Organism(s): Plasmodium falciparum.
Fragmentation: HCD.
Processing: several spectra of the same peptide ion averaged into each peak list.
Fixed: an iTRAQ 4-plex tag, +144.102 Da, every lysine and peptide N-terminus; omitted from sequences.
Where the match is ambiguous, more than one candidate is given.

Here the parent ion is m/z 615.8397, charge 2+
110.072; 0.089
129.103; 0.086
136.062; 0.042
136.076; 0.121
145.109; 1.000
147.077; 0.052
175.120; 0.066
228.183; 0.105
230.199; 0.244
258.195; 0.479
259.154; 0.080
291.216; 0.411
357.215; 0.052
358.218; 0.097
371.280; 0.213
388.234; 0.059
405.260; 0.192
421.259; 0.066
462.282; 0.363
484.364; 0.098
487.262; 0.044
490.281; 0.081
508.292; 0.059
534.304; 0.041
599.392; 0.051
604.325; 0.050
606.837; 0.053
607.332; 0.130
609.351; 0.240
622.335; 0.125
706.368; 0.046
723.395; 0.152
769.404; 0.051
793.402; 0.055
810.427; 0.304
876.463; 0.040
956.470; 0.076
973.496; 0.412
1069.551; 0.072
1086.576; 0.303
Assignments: 291.216 y1 +K; 405.260 y2 +N; 462.282 y3 +G; 609.351 y4 +F; 723.395 y5 +N; 810.427 y6 +S; 973.496 y7 +Y; 258.195 b1 +L; 421.259 b2 +Y; 508.292 b3 +S; 622.335 b4 +N; 769.404 b5 +F; 388.234 y2-NH3; 706.368 y5-NH3; 793.402 y6-NH3; 956.470 y7-NH3; 490.281 b3-H2O; 604.325 b4-H2O; 230.199 a1; 606.837 p-H2O 2+; 607.332 p-NH3 2+; 136.076 immonium Y; 145.109 tag ion
Candidate peptides:
1. LYSNFGNK 99%
Modified residues: only the fixed ones; Theoretical neutral mass: 1229.6648 Da; Explained intensity: 76%; Taxon: Plasmodium falciparum; Residues the ladder does not order: none